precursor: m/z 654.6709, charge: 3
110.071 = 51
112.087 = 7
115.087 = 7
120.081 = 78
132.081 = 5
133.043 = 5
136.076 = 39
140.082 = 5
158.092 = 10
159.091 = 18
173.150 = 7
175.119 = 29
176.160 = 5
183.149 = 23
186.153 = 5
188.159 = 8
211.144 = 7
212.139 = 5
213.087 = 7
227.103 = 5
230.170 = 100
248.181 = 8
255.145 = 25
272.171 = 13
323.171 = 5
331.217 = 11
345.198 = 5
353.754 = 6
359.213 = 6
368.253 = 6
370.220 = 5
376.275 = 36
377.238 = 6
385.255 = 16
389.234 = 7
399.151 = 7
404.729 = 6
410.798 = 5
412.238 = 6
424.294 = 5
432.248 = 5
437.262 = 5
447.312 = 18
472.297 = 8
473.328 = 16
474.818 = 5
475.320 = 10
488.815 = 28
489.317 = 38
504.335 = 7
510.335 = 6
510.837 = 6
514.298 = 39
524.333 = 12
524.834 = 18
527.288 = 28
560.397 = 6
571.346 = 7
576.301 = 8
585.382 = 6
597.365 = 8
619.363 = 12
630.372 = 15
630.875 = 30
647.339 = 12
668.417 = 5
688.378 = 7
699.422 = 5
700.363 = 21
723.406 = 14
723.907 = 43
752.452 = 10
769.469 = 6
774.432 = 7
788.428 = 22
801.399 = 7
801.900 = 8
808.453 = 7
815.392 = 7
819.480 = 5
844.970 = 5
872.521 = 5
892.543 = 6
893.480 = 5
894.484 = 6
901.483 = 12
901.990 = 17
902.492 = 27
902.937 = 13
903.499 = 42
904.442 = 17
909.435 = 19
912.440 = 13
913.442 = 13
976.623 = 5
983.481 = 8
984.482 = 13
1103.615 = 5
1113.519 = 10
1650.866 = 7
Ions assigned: 112.087 [immonium R-NH3], 120.081 [immonium F], 158.092 [y_1-NH3], 175.119 [y_1], 230.170 [intact tag], 389.234 [y_4^2], 432.248 [b_2], 527.288 [y_6^2], 576.301 [b_4], 647.339 [b_5], 801.399 [y_12^2], 801.900 [y_12^2 iso1], 909.435 [b_7]
Ranked matches:
1) [TMT6plex]-MAGSAFDFENMK[TMT6plex]R, fairly confident, 90%
Modified residues: a TMT 6/10/11-plex tag on the N-terminus and a TMT 6/10/11-plex tag on K12 | Chemical formula: C80[13C]8H138N20[15N]2O24S2 | Precursor error: +0.2 ppm | Matched intensity: 23% | Bonds covered: 7 of 12 | Neutral mass: 1960.991 Da | Stretches of unproven order: G3-S4, F6-D7, F8-E9, N10-K12
Probably co-isolated: [TMT6plex]-FK[TMT6plex]LEAPDADELPR, charge 3, m/z 653.70; its peaks: 272.171 [y_2], 385.255 [y_3], 514.298 [y_4], 700.363 [y_6], 815.392 [y_7], 912.440 [y_8], 976.623 [b_4], 983.481 [y_9]

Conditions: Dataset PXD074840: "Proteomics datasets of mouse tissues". The sample material stems from Mus musculus. Sample details: strain: C57BL/6N; sex: male and female mixed in TMT set. Digested with trypsin. The peptide ions were fragmented by HCD; the mass spectrometer was Orbitrap Exploris 240.